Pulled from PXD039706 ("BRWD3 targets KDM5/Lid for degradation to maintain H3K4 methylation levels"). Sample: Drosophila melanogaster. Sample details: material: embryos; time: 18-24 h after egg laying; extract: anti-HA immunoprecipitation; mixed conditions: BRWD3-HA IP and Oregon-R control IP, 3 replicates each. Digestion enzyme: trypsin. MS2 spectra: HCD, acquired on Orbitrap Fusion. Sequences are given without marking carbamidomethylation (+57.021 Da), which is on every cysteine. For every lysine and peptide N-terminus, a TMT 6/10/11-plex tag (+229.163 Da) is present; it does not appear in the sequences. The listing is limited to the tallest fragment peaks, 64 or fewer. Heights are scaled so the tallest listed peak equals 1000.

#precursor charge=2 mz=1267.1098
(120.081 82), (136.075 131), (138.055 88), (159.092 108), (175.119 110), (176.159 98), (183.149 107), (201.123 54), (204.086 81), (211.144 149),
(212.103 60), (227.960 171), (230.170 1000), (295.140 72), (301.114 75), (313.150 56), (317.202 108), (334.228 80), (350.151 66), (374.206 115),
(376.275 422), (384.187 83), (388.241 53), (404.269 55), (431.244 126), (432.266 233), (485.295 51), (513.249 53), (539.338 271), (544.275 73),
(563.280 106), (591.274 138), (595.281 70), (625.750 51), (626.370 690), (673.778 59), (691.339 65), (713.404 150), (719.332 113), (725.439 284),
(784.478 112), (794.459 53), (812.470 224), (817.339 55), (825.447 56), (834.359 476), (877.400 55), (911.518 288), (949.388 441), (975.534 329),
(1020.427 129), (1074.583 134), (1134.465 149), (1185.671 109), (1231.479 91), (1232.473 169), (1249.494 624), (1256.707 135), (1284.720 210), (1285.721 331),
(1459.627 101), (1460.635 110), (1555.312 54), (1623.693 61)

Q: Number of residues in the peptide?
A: It contains 17 residues.

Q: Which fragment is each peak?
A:
y1	376.275
y2	539.338
y3	626.370
y4	725.439
y5	911.518
y6	1074.583
y8	1284.720
b1	317.202
b2	431.244
b3	591.274
b4	719.332
b5	834.359
b6	949.388
b7	1020.427
b8	1134.465
b9	1249.494
b11	1459.627
b5-NH3	817.339
b9-H2O	1231.479
b9-NH3	1232.473
a3	563.280
a4	691.339
PL-CO internal	183.149
PL internal	211.144
DAN internal	301.114
YW internal	350.151
PLY internal	374.206
immonium Y	136.075
immonium W	159.092
whole tag	230.170
b11 isotope	1460.635

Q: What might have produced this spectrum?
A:
#1 SNCQDDANDPLYWVSYK	firm, 99%

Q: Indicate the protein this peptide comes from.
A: Plexin A, isoform A (PlexA, Q9V491), residues 553 to 569; number of other genes with the same peptide: 1.

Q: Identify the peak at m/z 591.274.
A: m/z 591.274 is due to b3, that is, the first 3 residues (SNC), charge 1+.

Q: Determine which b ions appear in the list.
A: b1, b2, b3, b4, b5, b6, b7, b8, b9 and b11.

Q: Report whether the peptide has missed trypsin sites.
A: Zero.